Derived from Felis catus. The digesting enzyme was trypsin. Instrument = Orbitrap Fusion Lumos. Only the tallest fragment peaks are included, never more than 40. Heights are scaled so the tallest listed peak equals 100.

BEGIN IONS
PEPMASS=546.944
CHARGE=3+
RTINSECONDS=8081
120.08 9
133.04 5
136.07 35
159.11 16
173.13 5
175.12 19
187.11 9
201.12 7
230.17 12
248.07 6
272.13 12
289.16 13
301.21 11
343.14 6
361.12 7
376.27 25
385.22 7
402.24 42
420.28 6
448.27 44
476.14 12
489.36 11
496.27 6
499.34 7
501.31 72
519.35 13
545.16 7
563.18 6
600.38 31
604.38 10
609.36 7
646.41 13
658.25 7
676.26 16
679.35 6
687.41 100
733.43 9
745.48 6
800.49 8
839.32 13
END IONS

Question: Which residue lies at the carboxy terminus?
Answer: Arginine (R).

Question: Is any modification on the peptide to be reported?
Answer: Yes, the peptide has carbamidomethylation on C3.

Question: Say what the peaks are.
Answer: y1 at 175.12, y2 at 289.16, y3 at 402.24, y4 at 501.31, y5 at 600.38, y6 at 687.41, y7 at 800.49, b2 at 201.12, b6 at 676.26, b7 at 839.32, y2-NH3 at 272.13, y3-NH3 at 385.22, b3-H2O at 343.14, b6-H2O at 658.25, a2 at 173.13, int SV-CO at 159.11, int SV at 187.11, int SC(+57.02) at 248.07, int C(+57.02)AE at 361.12, int C(+57.02)AED at 476.14, Imm-C(cam) at 133.04, Imm-Y at 136.07

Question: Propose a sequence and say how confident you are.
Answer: LSC(+57.02)AEDYLSVVLNR (0.99)

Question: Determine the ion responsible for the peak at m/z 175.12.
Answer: Ion: y1. m/z: 175.12. Corresponds to the last residue (R), charge 1+.

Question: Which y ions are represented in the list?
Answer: y1, y2, y3, y4, y5, y6 and y7.

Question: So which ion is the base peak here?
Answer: That's y6 at m/z 687.41, in other words the last 6 residues (SVVLNR), charge 1+.